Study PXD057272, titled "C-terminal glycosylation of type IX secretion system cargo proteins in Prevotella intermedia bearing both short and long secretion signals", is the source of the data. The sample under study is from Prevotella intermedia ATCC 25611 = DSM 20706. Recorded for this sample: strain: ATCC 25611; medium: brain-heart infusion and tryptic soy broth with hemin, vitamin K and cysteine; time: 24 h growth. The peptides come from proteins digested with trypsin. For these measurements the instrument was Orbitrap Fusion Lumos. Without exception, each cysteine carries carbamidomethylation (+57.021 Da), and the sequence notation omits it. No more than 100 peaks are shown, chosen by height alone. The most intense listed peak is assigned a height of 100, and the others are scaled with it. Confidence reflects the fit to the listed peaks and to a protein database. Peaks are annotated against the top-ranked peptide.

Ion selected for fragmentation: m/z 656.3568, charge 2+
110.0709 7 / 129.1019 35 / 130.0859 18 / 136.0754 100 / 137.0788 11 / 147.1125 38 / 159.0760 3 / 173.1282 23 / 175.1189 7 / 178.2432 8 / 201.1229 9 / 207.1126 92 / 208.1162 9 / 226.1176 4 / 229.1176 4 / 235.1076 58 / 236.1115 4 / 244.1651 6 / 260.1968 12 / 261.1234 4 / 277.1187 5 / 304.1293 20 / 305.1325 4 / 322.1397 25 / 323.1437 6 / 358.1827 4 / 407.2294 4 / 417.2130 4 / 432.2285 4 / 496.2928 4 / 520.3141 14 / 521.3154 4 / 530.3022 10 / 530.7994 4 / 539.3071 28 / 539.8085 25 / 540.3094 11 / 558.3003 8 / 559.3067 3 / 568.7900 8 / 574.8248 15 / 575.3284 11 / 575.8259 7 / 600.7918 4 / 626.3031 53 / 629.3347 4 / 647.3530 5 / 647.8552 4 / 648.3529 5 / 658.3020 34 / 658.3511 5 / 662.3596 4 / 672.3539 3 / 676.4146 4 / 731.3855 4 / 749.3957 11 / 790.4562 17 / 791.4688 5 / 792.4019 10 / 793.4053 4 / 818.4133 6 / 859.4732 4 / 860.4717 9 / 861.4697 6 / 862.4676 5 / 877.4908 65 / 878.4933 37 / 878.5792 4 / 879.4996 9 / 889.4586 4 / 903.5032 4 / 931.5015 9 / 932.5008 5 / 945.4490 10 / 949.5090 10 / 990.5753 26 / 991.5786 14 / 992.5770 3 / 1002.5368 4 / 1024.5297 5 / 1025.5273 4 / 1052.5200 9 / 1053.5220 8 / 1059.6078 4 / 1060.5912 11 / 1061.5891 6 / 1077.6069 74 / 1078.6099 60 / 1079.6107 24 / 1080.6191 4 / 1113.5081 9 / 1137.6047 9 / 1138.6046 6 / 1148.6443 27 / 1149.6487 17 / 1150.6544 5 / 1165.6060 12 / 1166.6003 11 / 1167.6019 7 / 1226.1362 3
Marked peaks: 129.1019 [y1-H2O], 130.0859 [y1-NH3], 136.0754 [Y immonium], 137.0788 [Y immonium isotope], 147.1125 [y1], 159.0760 [int. AS], 173.1282 [int. SL-CO], 201.1229 [int. SL], 207.1126 [a2], 208.1162 [a2 isotope], 235.1076 [b2], 236.1115 [b2 isotope], 260.1968 [y2], 261.1234 [int. PY], 304.1293 [b3-H2O], 305.1325 [b3-H2O isotope], 322.1397 [b3], 323.1437 [b3 isotope], 358.1827 [int. SNR], 417.2130 [b4-H2O], 520.3141 [y4], 521.3154 [y4 isotope], 530.3022 [y9-H2O++], 530.7994 [y9-H2O++ isotope], 539.3071 [y9++], 539.8085 [y9++ isotope], 540.3094 [y9++ 2nd isotope], 574.8248 [y10++], 575.3284 [y10++ isotope], 575.8259 [y10++ 2nd isotope], 647.3530 [p-H2O++], 647.8552 [p-H2O++ isotope], 648.3529 [p-H2O++ 2nd isotope], 676.4146 [y5], 790.4562 [y6], 792.4019 [b7], 793.4053 [b7 isotope], 859.4732 [y7-H2O], 860.4717 [y7-NH3], 861.4697 [y7-NH3 isotope], 862.4676 [y7-NH3 2nd isotope], 877.4908 [y7], 878.4933 [y7 isotope], 879.4996 [y7 2nd isotope], 889.4586 [b8], 990.5753 [y8], 991.5786 [y8 isotope], 992.5770 [y8 2nd isotope], 1024.5297 [a9], 1025.5273 [a9 isotope], 1052.5200 [b9], 1053.5220 [b9 isotope], 1059.6078 [y9-H2O], 1060.5912 [y9-NH3], 1061.5891 [y9-NH3 isotope], 1077.6069 [y9], 1078.6099 [y9 isotope], 1079.6107 [y9 2nd isotope], 1080.6191 [y9 3rd isotope], 1137.6047 [a10], 1138.6046 [a10 isotope], 1148.6443 [y10], 1149.6487 [y10 isotope], 1150.6544 [y10 2nd isotope], 1165.6060 [b10], 1166.6003 [b10 isotope], 1167.6019 [b10 2nd isotope]
Interpretation: YASLSNRPYLK
Match confidence: high
Modified residues: none | Chemical formula: C60H94N16O17 | Calculated mass: 1310.6983 Da | Mass error: +0.6 ppm | Share of listed intensity explained: 81% | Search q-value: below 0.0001 | Precursor neutral mass: 1310.699 Da | Order not shown by the fragments: none